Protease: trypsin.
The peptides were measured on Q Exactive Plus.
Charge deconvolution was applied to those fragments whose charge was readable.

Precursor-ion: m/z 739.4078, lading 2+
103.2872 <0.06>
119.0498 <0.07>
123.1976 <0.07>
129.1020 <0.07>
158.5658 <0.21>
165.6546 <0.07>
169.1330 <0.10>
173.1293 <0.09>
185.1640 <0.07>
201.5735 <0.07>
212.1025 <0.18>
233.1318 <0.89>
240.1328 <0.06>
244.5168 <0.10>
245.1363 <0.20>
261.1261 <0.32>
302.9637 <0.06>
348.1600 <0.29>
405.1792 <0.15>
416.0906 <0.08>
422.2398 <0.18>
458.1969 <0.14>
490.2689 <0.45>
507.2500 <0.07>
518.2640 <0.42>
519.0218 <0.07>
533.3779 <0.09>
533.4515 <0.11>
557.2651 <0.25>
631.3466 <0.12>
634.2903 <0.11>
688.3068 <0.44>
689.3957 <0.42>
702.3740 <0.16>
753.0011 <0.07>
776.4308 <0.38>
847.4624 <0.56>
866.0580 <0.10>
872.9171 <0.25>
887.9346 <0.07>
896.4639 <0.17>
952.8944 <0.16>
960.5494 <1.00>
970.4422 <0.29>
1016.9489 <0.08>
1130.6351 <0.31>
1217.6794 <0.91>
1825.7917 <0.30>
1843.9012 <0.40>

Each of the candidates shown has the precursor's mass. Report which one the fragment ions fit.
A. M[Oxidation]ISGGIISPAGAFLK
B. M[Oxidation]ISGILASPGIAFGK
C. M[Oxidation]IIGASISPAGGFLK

Pick B, M[Oxidation]ISGILASPGIAFGK. b and y ions matched to peaks: 5 for A, 12 for B and 5 for C.

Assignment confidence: very strong, 99%
Fragment annotation: 129.1020 y1-H2O, 233.1318 a2, 261.1261 b2, 348.1600 b3, 405.1792 b4, 422.2398 y4, 490.2689 a5, 518.2640 b5, 631.3466 b6, 689.3957 y7, 702.3740 b7, 776.4308 y8, 847.4624 y9, 960.5494 y10, 1217.6794 y13